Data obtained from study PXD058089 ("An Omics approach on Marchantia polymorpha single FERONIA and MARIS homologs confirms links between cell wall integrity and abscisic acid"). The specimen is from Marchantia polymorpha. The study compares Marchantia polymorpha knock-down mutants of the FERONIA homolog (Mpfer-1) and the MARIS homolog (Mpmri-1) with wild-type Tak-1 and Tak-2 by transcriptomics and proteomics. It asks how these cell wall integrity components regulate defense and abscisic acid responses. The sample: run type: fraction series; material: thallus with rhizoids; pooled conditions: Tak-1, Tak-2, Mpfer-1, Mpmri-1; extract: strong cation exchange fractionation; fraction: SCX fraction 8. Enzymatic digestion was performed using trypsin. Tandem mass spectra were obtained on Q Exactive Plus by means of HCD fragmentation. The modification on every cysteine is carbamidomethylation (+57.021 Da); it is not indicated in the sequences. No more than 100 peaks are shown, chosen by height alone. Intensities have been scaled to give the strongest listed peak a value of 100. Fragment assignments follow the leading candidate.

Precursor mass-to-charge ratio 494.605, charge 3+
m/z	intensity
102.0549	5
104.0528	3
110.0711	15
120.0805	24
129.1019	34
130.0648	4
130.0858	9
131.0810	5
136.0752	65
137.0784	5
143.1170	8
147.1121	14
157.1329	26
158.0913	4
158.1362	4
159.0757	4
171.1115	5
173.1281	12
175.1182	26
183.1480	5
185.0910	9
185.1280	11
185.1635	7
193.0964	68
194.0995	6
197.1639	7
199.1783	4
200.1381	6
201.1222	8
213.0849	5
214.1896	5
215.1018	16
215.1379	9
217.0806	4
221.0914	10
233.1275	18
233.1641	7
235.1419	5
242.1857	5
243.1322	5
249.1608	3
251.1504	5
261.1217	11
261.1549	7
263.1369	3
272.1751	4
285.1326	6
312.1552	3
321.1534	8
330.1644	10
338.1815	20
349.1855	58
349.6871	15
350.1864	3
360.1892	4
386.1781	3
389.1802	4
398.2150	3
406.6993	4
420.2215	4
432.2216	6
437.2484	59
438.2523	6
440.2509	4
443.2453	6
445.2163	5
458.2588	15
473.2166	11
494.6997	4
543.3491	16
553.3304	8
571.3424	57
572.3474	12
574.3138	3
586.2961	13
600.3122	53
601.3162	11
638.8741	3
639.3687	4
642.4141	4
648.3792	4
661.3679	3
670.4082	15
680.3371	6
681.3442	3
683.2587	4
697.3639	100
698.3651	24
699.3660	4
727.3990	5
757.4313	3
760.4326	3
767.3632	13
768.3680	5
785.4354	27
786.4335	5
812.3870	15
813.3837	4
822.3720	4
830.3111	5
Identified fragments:
  102.0549 immonium E
  136.0752 immonium Y
  137.0784 immonium Y isotope
  158.0913 y1-17
  173.1281 internal-LS-28
  175.1182 y1
  185.0910 internal-DP-28
  201.1222 internal-LS
  213.0849 internal-DP
  214.1896 a2
  215.1018 internal-VD
  215.1379 internal-EI-28
  217.0806 internal-SE
  233.1275 internal-PY-28
  235.1419 internal-YV-28
  242.1857 b2
  243.1322 internal-EI
  261.1217 internal-PY
  263.1369 internal-YV
  312.1552 internal-VDP
  321.1534 y2-17
  330.1644 internal-LSE
  338.1815 y2
  349.1855 y5^2+
  349.6871 y5^2+ isotope
  350.1864 y5^2+ 2nd isotope
  360.1892 internal-PYV
  406.6993 y6^2+
  420.2215 y3-17
  437.2484 y3
  438.2523 y3 isotope
  440.2509 b4-18
  443.2453 internal-LSEI
  458.2588 b4
  543.3491 a5
  553.3304 b5-18
  571.3424 b5
  572.3474 b5 isotope
  600.3122 y4
  601.3162 y4 isotope
  642.4141 a6
  670.4082 b6
  680.3371 y5-17
  681.3442 y5-17 isotope
  697.3639 y5
  698.3651 y5 isotope
  699.3660 y5 2nd isotope
  785.4354 b7
  786.4335 b7 isotope
  812.3870 y6
  813.3837 y6 isotope
Proposed sequence: KLSEIVDPYVYR
Confidence: firm, 99%
PTMs: none | Calculated monoisotopic mass: 1480.7926 Da | Backbone bonds with an ion: 9 of 11 | Observed mass: 1480.793 Da | Residues whose order the peaks leave open: K1-L2, S3-E4